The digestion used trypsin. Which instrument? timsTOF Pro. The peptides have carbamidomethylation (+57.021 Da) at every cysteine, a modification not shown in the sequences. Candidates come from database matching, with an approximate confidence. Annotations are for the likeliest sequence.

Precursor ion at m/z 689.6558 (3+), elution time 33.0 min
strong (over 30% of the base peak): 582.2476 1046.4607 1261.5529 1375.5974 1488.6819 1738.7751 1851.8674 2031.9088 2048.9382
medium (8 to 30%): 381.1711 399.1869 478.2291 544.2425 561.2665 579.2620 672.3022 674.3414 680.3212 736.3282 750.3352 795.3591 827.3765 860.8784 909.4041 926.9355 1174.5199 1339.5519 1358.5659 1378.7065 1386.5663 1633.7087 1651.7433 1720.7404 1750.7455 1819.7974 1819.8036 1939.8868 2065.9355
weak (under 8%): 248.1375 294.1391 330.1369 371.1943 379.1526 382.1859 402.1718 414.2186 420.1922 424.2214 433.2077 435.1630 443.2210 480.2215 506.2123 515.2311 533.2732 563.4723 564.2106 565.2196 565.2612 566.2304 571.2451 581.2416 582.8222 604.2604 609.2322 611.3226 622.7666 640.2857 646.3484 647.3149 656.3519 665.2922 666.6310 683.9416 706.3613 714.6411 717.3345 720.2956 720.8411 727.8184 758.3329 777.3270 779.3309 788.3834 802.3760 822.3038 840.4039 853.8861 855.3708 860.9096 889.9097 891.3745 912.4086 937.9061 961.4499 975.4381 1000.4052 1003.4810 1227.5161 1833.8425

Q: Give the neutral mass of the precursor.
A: Take the m/z, subtract 1.00728, multiply what remains by 3, and you get 2065.946 Da.

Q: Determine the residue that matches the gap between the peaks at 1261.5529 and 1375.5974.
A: It works out to 114.0445, which fits asparagine (N) (residue mass 114.0429).

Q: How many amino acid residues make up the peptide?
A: A total of 17 residues.

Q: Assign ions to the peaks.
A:
* 582.2476 = y4+
* 795.3591 = y6+
* 909.4041 = y7+
* 1046.4607 = y8+
* 1174.5199 = y9+
* 1261.5529 = y10+
* 1375.5974 = y11+
* 1488.6819 = y12+
* 1651.7433 = y13+
* 1738.7751 = y14+
* 1851.8674 = y15+
* 565.2196 = y4-NH3+
* 622.7666 = y10-NH3++
* 1358.5659 = y11-NH3+
* 736.3282 = y12-NH3++
* 860.8784 = y14-H2O++
* 1833.8425 = y15-H2O+
* 399.1869 = b4-NH3+
* 561.2665 = b5-H2O+
* 1003.4810 = b9-H2O+
* 443.2210 = internal INSQ
* 478.2291 = internal SYIN

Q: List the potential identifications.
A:
* QSISYINSQHNNVYEDR | near certain, 99%